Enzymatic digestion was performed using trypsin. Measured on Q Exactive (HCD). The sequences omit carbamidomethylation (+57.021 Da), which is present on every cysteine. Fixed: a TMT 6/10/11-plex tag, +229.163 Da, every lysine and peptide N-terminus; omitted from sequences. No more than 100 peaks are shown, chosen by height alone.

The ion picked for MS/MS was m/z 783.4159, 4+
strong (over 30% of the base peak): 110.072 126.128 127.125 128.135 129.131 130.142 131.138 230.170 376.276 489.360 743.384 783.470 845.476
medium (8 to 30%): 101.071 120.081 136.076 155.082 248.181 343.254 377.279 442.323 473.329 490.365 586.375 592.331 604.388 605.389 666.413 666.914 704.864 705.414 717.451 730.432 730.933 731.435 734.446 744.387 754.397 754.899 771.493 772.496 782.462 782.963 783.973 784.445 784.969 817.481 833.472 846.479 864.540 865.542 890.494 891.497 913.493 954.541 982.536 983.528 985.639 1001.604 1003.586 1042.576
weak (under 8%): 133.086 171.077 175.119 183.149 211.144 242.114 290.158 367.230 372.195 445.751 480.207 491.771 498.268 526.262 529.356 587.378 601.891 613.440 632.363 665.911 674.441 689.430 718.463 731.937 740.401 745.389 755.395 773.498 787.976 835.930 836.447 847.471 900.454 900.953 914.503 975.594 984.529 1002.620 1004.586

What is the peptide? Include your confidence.
LVSGMQHPGSAGGVYETTQHFIDIK, probability 99%

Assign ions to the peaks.
ion	m/z
y1	376.276
y2	489.360
y3	604.388
y5	864.540
y6	1001.604
b1	343.254
b2	442.323
b3	529.356
b4	586.375
b6	845.476
b7	982.536
b7++	491.771
b13++	704.864
b14++	754.397
b15++	835.930
b16++	900.454
a6	817.481
a7	954.541
internal PG	155.082
internal PGS	242.114
imm. Q	101.071
imm. H	110.072
imm. F	120.081
imm. Y	136.076
whole tag	230.170
tag reporter	126.128
tag reporter	127.125
tag reporter	128.135
tag reporter	129.131
tag reporter	130.142
tag reporter	131.138
y1 isotope	377.279
y2 isotope	490.365
b4 isotope	587.378
y3 isotope	605.389
b14++ isotope	754.899
b14++ 2nd isotope	755.395
b6 isotope	846.479
y5 isotope	865.542
b16++ isotope	900.953

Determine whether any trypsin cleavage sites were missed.
No missed cleavages.

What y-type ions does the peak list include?
y1, y2, y3, y5 and y6.

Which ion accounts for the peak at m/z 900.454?
m/z 900.454 is due to b16++, that is, the first 16 residues (LVSGMQHPGSAGGVYE), charge 2+.